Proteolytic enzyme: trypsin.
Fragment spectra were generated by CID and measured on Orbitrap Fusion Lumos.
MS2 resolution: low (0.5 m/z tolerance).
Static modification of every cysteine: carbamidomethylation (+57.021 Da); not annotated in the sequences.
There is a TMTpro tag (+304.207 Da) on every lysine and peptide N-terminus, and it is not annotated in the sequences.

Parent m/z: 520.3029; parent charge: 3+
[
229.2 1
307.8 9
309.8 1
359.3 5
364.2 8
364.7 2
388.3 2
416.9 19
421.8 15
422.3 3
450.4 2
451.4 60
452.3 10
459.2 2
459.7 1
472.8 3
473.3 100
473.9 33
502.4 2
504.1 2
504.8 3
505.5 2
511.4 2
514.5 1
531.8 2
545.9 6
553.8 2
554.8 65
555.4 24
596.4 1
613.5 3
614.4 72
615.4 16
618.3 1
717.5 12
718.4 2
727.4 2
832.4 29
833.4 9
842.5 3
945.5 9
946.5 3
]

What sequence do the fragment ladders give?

The neutral mass is 1557.887 Da for the 3+ precursor at m/z 520.3029.

y series, C-terminal end first, starting from the mass of water plus a proton (19.018):
y1 451.4: +432.4 = K(+304.21)
y2 614.4: +163.0 = Y
y3 727.4: +113.0 = L/I
y4 842.5: +115.1 = D
What remains between the final y ion and the whole peptide (MH+)? 716.4 = residues not identified by this step

b ladder, starting at 1.007 for a proton, read from the N-terminus:
b? 618.3: +617.3 = residues not identified by this step
b? 717.5: +99.2 = V
b? 832.4: +114.9 = D
b? 945.5: +113.1 = L/I
Whole peptide (MH+, less water) minus the last b ion: 595.4 = possibly K(+304.21) + Y (order not shown)

Together the steps give <617.3>VDLYK, with each open stretch written as its mass. I and L are not distinguished.

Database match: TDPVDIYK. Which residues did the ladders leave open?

(+304.21)-TDP weighs 617.335, for the gap of 617.3.
Calculated mass 1557.890 Da; observed 1557.887 Da.

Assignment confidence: confident
Peak identities: 307.8 y(2) 2+, 359.3 b(4) 2+, 364.2 y(3) 2+, 416.9 b(5) 2+, 421.8 y(4) 2+, 451.4 y(1), 452.3 y(1) isotope, 473.3 b(6) 2+, 545.9 b(7)-H2O 2+, 554.8 b(7) 2+, 614.4 y(2), 615.4 y(2) isotope, 618.3 b(3), 717.5 b(4), 718.4 b(4) isotope, 727.4 y(3), 832.4 b(5), 833.4 b(5) isotope, 842.5 y(4), 945.5 b(6), 946.5 b(6) isotope